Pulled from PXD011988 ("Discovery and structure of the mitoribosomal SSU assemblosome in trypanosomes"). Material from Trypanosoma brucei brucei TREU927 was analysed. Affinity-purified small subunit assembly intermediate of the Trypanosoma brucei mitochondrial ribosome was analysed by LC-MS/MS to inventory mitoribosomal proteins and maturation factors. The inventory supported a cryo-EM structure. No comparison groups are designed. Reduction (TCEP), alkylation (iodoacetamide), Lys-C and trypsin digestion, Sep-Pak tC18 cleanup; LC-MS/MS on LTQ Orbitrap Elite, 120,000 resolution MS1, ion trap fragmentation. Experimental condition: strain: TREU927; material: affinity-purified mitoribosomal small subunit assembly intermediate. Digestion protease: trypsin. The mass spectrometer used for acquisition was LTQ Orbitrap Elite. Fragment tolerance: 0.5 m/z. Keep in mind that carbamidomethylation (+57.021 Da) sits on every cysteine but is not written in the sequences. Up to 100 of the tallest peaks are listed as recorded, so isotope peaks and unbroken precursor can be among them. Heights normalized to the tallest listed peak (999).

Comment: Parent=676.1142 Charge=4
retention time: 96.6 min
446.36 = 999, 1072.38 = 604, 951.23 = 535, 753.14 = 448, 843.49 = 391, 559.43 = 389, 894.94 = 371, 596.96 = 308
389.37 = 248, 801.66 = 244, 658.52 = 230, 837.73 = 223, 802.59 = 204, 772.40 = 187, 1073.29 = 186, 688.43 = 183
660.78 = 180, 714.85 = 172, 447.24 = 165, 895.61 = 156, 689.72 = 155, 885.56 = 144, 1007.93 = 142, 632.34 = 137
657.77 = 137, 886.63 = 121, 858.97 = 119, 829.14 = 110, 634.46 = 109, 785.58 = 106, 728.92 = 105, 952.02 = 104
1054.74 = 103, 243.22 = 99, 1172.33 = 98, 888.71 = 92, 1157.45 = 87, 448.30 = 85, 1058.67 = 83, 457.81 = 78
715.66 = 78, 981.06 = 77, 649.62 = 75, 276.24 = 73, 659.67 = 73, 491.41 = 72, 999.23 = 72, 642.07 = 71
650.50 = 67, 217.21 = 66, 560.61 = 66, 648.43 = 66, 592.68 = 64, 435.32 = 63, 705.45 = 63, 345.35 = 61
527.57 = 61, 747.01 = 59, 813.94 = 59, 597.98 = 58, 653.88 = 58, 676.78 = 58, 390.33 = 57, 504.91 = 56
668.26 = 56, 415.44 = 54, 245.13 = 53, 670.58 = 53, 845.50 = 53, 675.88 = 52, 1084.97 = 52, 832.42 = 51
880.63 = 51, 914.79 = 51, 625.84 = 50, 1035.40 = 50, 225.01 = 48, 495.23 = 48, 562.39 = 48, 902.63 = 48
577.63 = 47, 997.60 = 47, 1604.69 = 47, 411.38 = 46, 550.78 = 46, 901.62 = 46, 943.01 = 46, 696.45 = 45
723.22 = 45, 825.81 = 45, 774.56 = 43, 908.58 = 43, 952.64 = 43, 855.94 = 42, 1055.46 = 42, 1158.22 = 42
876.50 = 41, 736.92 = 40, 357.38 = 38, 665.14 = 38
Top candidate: MLDASTRPSLELICEALLELGITR
Confidence: 99%
Formula: C116H201N31O38S2 | Theoretical neutral mass: 2700.4190 Da | Precursor mass error: +3.2 ppm | Share of listed intensity explained: 43% | Bonds covered: 12 of 23 | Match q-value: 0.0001 | Source protein: Tetratricopeptide repeat (Tb06.4F7.470, Q585Z1) | Observed mass: 2700.428 Da | Order taken from the database: M1-L2, D3-S5, T6-L12, C14-E15, T23-R24
Fragment assignments:
* 446.36 = y4
* 1072.38 = b19(2+)
* 951.23 = b17(2+)
* 559.43 = y5
* 894.94 = b16(2+)
* 389.37 = y3
* 801.66 = y7
* 688.43 = y6
* 714.85 = b13(2+)
* 447.24 = y4 iso1
* 885.56 = b16-H2O(2+)
* 1007.93 = b18(2+)
* 657.77 = b12(2+)
* 858.97 = b15(2+)
* 785.58 = b14-H2O(2+)
* 728.92 = y19(3+)
* 1157.45 = b21(2+)
* 457.81 = y8(2+)
* 276.24 = y2
* 217.21 = a2
* 560.61 = y5 iso1
* 390.33 = y3 iso1
* 245.13 = b2